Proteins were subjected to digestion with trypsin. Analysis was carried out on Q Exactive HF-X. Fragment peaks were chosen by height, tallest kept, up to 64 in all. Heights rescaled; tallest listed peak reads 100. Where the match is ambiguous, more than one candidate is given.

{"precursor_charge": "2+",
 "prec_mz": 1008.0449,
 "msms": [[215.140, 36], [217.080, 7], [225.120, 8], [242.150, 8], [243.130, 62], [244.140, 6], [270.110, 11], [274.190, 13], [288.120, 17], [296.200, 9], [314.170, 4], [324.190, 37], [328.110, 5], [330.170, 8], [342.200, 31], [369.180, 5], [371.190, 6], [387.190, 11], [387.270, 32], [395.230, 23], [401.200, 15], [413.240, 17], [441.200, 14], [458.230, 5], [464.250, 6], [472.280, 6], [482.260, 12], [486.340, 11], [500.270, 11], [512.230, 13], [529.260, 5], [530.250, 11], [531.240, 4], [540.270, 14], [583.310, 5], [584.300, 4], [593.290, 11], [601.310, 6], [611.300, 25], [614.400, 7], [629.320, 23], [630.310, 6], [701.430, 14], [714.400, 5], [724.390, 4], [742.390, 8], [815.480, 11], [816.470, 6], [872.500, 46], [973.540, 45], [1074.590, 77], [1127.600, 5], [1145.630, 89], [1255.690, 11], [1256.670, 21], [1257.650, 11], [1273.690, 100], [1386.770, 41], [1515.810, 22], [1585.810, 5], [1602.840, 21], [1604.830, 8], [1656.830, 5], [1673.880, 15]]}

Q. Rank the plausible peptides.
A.
* ELVASEIQATTGNSQVLVR: confident, 99%

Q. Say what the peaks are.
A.
y2 +VR: 274.190
y3 +L: 387.270
y4 +V: 486.340
y5 +Q: 614.400
y6 +S: 701.430
y7 +N: 815.480
y8 +G: 872.500
y9 +T: 973.540
y10 +T: 1074.590
y11 +A: 1145.630
y12 +Q: 1273.690
y13 +I: 1386.770
y14 +E: 1515.810
y15 +S: 1602.840
y16 +A: 1673.880
b2 +EL: 243.130
b3 +V: 342.200
b4 +A: 413.240
b5 +S: 500.270
b6 +E: 629.320
b7 +I: 742.390
y11-H2O: 1127.600
y12-H2O: 1255.690
y12-NH3: 1256.670
y15-NH3: 1585.810
y16-NH3: 1656.830
b2-H2O: 225.120
b3-H2O: 324.190
b4-H2O: 395.230
b5-H2O: 482.260
b6-H2O: 611.300
b7-H2O: 724.390
a2: 215.140
a5: 472.280
a7: 714.400
int SE: 217.080
int IQ: 242.150
int ASE-H2O: 270.110
int ASE: 288.120
int EIQ: 371.190
int VASE: 387.190
int ASEI: 401.200

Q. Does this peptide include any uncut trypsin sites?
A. Missed cleavages: none.

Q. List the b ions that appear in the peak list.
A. b2, b3, b4, b5, b6 and b7.

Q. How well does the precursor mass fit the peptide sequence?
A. Calc. m/z 1008.0420, error +2.9 ppm.